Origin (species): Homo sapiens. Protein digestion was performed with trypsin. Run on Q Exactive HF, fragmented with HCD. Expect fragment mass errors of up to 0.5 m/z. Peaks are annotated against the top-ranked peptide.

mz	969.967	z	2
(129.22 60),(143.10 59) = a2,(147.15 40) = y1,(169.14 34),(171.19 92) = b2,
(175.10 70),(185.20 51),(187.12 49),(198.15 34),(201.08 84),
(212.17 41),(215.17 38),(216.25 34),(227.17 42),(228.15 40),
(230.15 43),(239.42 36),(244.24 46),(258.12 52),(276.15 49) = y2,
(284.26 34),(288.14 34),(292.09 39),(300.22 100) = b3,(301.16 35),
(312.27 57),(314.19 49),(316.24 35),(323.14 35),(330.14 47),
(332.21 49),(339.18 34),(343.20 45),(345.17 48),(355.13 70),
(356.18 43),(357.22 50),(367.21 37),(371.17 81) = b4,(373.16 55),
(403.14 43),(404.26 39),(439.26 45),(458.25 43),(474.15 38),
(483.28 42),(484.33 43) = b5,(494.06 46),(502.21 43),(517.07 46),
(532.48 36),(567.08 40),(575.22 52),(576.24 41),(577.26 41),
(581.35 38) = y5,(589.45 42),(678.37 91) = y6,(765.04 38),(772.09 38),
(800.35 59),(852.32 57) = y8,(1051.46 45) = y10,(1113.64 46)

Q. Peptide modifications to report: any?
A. Yes. What should be reported: carbamidomethylation on C6.

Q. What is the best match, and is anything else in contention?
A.
1) AVEALC(cam)MLAQSSPSFAEK (0.99)